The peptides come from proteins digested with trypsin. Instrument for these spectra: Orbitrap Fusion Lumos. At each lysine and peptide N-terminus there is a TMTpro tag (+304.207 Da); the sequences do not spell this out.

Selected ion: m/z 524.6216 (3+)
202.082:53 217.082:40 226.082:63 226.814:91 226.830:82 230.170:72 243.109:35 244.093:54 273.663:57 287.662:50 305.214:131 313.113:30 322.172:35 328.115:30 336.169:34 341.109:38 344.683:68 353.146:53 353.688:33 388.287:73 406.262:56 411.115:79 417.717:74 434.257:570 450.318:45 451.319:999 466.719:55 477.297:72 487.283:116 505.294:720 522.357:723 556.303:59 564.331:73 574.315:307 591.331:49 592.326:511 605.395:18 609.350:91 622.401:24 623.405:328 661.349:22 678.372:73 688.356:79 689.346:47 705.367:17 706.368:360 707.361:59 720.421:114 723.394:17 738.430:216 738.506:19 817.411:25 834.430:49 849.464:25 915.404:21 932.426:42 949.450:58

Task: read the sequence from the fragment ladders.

Taking the precursor at m/z 524.6216 with its charge of 3+, we get a neutral mass of 1570.843 Da.

The y-ion series, read from the C-terminus, with a start of 19.018 (water plus a proton):
y1 451.319: +432.301 = K(+304.21)
y2 522.357: +71.038 = A
y3 623.405: +101.048 = T
y4 738.430: +115.025 = D
Remainder from the last y ion to MH+: 833.42 = a gap of unknown composition

b ions: N-terminus first, starting mass one proton (1.007):
b1 434.257: +433.250 = E with the terminal +304.21
b2 505.294: +71.037 = A
b3 592.326: +87.032 = S
b4 706.368: +114.042 = N
b5 834.430: +128.062 = Q
b6 949.450: +115.020 = D
Beyond the last b ion, up to the whole peptide (MH+, less water): 604.39 = a gap of unknown composition

The matching sequence is EASNQDTAK, which has a calculated mass of 1570.845 Da.

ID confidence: confident
Peak annotations:
202.082 internal SN
217.082 internal DT
243.109 internal NQ
244.093 internal QD
305.214 tag ion
406.262 a1
434.257 b1
451.319 y1
477.297 a2
487.283 b2-H2O
505.294 b2
522.357 y2
564.331 a3
574.315 b3-H2O
592.326 b3
605.395 y3-H2O
623.405 y3
678.372 a4
688.356 b4-H2O
689.346 b4-NH3
706.368 b4
720.421 y4-H2O
738.430 y4
834.430 b5
849.464 y5-NH3
932.426 b6-NH3
949.450 b6